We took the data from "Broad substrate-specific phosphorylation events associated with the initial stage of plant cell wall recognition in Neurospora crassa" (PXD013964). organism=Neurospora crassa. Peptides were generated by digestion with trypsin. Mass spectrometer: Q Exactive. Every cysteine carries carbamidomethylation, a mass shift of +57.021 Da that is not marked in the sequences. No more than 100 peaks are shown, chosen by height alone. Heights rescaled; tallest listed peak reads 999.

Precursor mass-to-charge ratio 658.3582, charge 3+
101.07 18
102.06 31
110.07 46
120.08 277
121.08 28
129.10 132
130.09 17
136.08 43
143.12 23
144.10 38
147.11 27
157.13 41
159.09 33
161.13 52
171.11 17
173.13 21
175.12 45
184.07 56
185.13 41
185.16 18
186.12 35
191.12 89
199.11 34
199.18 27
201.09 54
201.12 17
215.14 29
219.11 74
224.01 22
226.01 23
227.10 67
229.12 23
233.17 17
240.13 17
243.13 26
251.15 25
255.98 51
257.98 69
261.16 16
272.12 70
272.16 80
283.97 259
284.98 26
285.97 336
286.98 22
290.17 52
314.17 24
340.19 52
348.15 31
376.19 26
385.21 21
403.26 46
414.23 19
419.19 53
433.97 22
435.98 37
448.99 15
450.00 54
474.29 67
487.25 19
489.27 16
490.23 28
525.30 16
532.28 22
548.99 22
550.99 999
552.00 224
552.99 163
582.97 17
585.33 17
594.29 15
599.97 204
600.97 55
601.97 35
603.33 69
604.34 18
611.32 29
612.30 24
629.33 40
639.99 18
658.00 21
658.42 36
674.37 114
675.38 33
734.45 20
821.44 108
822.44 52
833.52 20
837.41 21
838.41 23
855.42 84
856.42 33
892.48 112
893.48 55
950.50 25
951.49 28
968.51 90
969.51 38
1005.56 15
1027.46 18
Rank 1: LHQEFDEAGLVDLFLVK
Estimated confidence: probable, 90%
Mods: none
Theoretical neutral mass: 1972.0306 Da
Precursor error: +11.2 ppm
Matched intensity: 11%
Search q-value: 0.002
Protein: Phosphoglycerate mutase (NCU04016, Q1K613)
Position in protein: 115-131
Species: Neurospora crassa
Precursor neutral mass: 1972.053 Da
Order taken from the database: L1-H2, Q3-G9, D12-V16
Fragment annotation:
y1	147.11
y6	734.45
y7	833.52
b2	251.15
b9	1027.46
y1-H2O	129.10
y1-NH3	130.09
immonium Q	101.07
immonium E	102.06
immonium H	110.07
immonium F	120.08
immonium F M+1	121.08